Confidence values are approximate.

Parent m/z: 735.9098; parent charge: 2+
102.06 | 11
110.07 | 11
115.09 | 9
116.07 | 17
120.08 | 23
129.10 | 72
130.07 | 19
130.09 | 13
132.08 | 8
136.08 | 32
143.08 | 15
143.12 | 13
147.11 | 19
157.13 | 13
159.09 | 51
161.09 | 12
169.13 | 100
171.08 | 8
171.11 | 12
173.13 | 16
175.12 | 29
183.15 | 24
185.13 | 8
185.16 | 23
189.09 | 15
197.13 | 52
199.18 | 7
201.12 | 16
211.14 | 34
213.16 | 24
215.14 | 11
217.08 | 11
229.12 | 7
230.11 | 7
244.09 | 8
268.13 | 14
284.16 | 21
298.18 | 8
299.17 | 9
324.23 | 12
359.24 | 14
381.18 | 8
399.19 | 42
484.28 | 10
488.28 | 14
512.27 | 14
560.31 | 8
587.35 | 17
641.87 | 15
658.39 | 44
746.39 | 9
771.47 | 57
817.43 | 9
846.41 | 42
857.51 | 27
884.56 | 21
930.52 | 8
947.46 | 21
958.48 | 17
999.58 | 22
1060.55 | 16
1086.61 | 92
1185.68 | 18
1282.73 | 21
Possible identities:
1) STPVSDILAVEAIR 0.99
Mods: none
Elemental formula: C64H111N17O22
Matched intensity: 37%
Bond coverage: 11 of 13
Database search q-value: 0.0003
Protein's organism: Acetivibrio thermocellus
Peaks accounted for:
| m/z | ion |
|---|---|
| 175.12 | y1 |
| 359.24 | y3 |
| 488.28 | y4 |
| 587.35 | y5 |
| 658.39 | y6 |
| 771.47 | y7 |
| 884.56 | y8 |
| 999.58 | y9 |
| 1086.61 | y10 |
| 1185.68 | y11 |
| 1282.73 | y12 |
| 641.87 | y12++ |
| 189.09 | b2 |
| 171.08 | b2-H2O |
| 268.13 | b3-H2O |
| 161.09 | a2 |
| 284.16 | int PVS |
| 298.18 | int TPV |
| 399.19 | int PVSD |
| 512.27 | int PVSDI |
| 102.06 | immonium E |

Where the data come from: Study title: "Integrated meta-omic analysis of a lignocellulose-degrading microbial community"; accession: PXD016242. Experimental condition: organism: SEM1b microbial consortium (Ruminiclostridium thermocellum, Coprothermobacter proteolyticus, Methanothermobacter thermautotrophicus and others); material: cells from culture; medium: spruce cellulose medium; time: 18 h. Digestion protease: trypsin. Spectra were recorded on Q Exactive using HCD fragmentation.